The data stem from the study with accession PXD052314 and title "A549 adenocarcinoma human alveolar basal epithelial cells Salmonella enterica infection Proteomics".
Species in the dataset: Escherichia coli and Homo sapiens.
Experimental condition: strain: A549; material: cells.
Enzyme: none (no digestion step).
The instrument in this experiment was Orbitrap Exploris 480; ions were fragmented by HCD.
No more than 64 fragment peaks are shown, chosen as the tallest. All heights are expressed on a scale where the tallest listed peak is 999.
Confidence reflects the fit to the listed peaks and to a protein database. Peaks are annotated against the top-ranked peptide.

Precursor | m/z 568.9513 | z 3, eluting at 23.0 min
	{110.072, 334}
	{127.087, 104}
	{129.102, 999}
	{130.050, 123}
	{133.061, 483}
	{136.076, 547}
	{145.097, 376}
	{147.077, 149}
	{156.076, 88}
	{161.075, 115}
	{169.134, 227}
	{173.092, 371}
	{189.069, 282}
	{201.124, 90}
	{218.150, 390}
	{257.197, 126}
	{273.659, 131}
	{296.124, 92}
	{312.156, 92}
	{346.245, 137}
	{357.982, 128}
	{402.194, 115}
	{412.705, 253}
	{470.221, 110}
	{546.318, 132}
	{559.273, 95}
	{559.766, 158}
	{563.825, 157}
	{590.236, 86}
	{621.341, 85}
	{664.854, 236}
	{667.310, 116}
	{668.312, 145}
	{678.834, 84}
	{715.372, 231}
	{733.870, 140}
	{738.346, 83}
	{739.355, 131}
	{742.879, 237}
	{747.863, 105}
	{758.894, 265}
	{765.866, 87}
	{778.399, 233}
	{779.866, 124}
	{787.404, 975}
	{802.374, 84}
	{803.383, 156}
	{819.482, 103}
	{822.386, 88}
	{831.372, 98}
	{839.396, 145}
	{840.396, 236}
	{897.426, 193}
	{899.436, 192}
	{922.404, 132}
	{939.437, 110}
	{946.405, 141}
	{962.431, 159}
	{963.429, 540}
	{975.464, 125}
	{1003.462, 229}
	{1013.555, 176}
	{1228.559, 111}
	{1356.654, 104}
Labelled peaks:
ion	m/z
y(2)	218.150
y(3)	346.245
y(7)	819.482
y(9)	1013.555
y(10)++	563.825
y(11)++	621.341
y(12)++	664.854
y(13)++	715.372
y(14)++	758.894
y(15)++	787.404
b(2)	189.069
y(2)-NH3	201.124
y(15)-H2O++	778.399
a(2)	161.075
imm H	110.072
Assignment: MGSTSDLGHCEKIKKA
Confidence: firm, 99%
PTMs: none; Formula: C70H121N21O24S2; Error: -0.8 ppm; Explained intensity: 30%; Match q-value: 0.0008; Species: Homo sapiens